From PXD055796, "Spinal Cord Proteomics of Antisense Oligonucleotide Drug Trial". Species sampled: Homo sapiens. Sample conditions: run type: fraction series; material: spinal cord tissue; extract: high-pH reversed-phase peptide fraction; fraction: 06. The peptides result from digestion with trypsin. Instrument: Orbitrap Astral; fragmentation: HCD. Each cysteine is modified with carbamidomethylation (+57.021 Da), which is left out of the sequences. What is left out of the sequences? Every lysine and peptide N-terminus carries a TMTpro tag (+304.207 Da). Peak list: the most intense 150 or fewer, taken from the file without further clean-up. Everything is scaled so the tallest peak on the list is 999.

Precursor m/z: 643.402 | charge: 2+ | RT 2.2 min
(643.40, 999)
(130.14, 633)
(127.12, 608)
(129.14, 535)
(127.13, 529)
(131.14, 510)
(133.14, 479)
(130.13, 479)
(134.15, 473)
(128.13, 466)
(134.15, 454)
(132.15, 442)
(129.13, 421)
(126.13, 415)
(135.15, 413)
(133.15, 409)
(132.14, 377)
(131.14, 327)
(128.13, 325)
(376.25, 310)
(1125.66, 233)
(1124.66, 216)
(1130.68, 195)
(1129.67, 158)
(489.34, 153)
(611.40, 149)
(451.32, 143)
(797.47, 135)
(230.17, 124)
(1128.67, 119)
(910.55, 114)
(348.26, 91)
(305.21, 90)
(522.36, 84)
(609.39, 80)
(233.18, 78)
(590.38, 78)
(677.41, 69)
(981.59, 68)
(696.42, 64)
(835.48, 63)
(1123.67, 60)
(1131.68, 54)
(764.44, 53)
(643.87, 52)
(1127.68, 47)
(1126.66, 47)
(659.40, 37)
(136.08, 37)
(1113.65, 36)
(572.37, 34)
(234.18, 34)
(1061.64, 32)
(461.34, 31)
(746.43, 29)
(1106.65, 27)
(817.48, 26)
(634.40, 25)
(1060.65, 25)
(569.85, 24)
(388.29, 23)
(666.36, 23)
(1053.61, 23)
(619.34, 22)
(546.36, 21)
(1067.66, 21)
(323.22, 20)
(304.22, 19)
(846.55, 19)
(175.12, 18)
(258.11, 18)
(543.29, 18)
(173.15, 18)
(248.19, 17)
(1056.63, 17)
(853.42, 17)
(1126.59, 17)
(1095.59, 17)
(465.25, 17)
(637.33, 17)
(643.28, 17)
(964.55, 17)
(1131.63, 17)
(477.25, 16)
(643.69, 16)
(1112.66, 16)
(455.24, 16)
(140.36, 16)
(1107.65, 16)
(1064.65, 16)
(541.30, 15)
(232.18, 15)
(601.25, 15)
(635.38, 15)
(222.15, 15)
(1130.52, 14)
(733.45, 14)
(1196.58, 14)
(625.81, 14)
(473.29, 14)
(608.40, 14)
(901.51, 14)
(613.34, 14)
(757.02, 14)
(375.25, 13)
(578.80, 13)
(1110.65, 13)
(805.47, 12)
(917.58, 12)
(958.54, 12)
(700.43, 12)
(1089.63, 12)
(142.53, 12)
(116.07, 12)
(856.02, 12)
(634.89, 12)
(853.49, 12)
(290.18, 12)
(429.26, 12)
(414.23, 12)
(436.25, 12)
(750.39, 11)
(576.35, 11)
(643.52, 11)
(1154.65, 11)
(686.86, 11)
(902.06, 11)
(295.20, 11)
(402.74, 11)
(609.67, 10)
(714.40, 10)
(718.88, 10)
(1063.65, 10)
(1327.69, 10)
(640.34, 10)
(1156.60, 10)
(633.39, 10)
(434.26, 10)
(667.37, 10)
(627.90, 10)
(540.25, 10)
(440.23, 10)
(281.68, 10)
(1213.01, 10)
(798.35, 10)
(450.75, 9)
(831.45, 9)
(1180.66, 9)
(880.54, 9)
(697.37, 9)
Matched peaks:
451.32 → y1
522.36 → y2
609.39 → y3
696.42 → y4
797.47 → y5
910.55 → y6
376.25 → b1
489.34 → b2
590.38 → b3
677.41 → b4
764.44 → b5
835.48 → b6
572.37 → b3-18
659.40 → b4-18
746.43 → b5-18
817.48 → b6-18
348.26 → a1
461.34 → a2
634.40 → precursor-18^2
634.89 → precursor-17^2
643.40 → precursor^2
305.21 → cleaved tag
126.13 → reporter ion
127.12 → reporter ion
127.13 → reporter ion
128.13 → reporter ion
128.13 → reporter ion
129.13 → reporter ion
129.14 → reporter ion
130.13 → reporter ion
130.14 → reporter ion
131.14 → reporter ion
131.14 → reporter ion
132.14 → reporter ion
132.15 → reporter ion
133.14 → reporter ion
133.15 → reporter ion
134.15 → reporter ion
134.15 → reporter ion
135.15 → reporter ion
Candidates:
1) AITSSAK (0.99)
Modified residues: only the fixed ones; Molecular formula: C44[13C]14H102N10[15N]4O17; Calculated mass: 1284.7898 Da; Explained intensity: 78%; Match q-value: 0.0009; Protein: Peptidyl-prolyl cis-trans isomerase FKBP8 (FKBP8, Q14318); Residues: 250-256